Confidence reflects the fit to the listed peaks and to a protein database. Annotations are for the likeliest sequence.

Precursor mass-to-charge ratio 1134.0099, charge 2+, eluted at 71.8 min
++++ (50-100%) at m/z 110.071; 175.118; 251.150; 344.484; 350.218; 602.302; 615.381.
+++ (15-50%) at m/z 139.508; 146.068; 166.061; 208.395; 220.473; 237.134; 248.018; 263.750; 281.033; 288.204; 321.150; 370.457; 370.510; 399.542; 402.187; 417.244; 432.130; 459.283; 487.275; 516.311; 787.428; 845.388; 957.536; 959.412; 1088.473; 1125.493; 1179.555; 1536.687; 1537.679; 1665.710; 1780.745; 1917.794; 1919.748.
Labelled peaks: [(175.12, "y1"), (288.20, "y2"), (417.24, "y3"), (516.31, "y4"), (615.38, "y5"), (787.43, "y7"), (957.54, "y9"), (1179.56, "y10"), (1536.69, "y13"), (1665.71, "y14"), (1780.75, "y15"), (1917.79, "y16"), (959.41, "y16++"), (251.15, "b2"), (350.22, "b3"), (487.28, "b4"), (602.30, "b5"), (845.39, "b7"), (1088.47, "b9"), (459.28, "a4"), (1125.49, "p-NH3++"), (237.13, "HV internal"), (110.07, "immonium H"), (1537.68, "y13 isotope")]
Leading candidate: LHVHDENNEC(+119.00)GIGDVVEIR
Posterior probability: 90%
Chemical formula: C92H147N29O34S2
Calculated mass: 2266.0107 Da
Matched intensity: 70%
Bond coverage: 14 of 18
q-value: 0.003
Protein: Small ribosomal subunit protein uS17 (rpsQ, P0AG65)
Residues: 44-62
Order taken from the database: L1-H2, N8-E9, G11-I12, G13-D14

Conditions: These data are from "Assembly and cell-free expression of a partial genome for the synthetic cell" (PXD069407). Protease used: trypsin. Instrument for these spectra: Q Exactive.